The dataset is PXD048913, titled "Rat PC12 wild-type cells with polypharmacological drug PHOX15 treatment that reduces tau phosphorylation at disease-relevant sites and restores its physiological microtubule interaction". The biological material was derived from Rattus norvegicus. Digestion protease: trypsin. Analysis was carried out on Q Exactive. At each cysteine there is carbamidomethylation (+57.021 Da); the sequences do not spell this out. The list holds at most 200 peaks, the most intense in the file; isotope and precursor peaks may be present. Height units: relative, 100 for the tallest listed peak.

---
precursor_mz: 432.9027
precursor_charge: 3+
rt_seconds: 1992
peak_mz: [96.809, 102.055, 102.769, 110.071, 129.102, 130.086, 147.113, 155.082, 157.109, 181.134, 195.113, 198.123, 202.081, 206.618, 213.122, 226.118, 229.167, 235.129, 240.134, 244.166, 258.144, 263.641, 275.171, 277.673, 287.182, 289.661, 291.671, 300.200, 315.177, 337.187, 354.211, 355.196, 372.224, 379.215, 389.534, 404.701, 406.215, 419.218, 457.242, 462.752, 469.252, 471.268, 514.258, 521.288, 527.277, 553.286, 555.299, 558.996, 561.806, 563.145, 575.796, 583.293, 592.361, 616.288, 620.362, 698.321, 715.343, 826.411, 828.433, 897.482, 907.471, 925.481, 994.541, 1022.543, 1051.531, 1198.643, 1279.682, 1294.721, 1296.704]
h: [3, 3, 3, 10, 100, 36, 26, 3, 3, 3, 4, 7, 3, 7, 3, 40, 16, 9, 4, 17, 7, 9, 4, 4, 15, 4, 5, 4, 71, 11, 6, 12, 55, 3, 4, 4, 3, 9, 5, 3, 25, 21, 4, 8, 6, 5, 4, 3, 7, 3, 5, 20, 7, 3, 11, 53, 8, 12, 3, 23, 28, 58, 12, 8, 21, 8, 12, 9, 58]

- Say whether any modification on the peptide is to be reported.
  Yes. On the peptide: deamidation on N8.

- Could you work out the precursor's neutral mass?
  M = (m/z − 1.00728) × 3 = 1295.686 Da.

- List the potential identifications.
  RSAPGGGN(+0.98)KVPQK
Confidence: very likely, 90%

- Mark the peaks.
  147.113: y1 +K; 275.171: y2 +Q; 372.224: y3 +P; 300.200: y5^2+ +KV; 315.177: b3 +RSA; 206.618: b4^2+ +P; 469.252: b5 +G; 235.129: b5^2+; 263.641: b6^2+ +G; 583.293: b7 +G; 698.321: b8 +N(+0.98); 826.411: b9 +K; 925.481: b10 +V; 1022.543: b11 +P; 575.796: b12^2+ +Q; 129.102: y1-18; 130.086: y1-17; 258.144: y2-17; 354.211: y3-18; 355.196: y3-17; 406.215: y8-17^2+; 561.806: y12-18^2+; 404.701: b9-18^2+; 907.471: b10-18; 287.182: a3; 555.299: a7; 994.541: a11; 1296.704: prec; 155.082: PG internal; 198.123: PQ-28 internal; 226.118: PQ internal

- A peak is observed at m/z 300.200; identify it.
  mz=300.200; ion=y5^2+; description=the last 5 residues (KVPQK), charge 2+

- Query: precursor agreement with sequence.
  The theoretical m/z is 432.9055, which gives an error of -6.4 ppm.

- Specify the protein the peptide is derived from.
  Nucleophosmin (Npm1, P13084), residues 142 to 154.